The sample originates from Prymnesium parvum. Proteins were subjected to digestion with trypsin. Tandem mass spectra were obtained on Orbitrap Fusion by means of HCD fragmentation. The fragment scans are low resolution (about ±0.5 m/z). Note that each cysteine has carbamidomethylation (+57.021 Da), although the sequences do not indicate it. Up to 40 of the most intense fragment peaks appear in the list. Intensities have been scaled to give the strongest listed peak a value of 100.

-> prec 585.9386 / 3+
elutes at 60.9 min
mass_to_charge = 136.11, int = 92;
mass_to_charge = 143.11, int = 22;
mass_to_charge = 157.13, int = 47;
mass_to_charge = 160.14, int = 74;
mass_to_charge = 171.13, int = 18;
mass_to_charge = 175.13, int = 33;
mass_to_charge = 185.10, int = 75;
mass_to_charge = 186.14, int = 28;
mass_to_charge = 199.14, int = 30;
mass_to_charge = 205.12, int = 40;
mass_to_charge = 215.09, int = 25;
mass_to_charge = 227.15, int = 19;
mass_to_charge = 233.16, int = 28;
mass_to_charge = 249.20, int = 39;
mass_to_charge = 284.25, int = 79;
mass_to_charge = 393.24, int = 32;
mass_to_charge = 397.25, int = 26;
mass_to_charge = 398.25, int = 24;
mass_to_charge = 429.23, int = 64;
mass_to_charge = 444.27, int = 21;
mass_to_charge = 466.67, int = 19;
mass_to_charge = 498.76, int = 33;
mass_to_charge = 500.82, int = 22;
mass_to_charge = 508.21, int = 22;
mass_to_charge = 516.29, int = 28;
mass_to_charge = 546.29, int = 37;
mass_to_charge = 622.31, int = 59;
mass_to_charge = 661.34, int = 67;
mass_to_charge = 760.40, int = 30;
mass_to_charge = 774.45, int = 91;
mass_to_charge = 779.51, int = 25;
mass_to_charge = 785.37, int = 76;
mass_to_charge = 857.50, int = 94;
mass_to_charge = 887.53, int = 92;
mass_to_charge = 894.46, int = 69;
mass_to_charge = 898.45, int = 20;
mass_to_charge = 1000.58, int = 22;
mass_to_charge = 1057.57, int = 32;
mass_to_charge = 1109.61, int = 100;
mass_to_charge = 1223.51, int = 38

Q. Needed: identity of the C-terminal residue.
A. Arginine (R).

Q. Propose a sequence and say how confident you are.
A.
- MTDGKNPNLYNDFAR	high

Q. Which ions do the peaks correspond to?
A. 1109.61 is y9 | 136.11 is Imm-Y | 785.37 is y6 | 622.31 is y5 | 157.13 is y1-H2O | 205.12 is a2 | 1223.51 is y10 | 175.13 is y1 | 393.24 is y3 | 516.29 is b5-NH3 | 233.16 is b2 | 215.09 is b2-H2O | 508.21 is y4 | 898.45 is y7

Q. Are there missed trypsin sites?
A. Count: 1. Location: after K5.

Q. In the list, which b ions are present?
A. b2.

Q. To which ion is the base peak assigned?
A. m/z 1109.61, ion y9, the last 9 residues (PNLYNDFAR), charge 1+.

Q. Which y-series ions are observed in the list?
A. y1, y3, y4, y5, y6, y7, y9 and y10.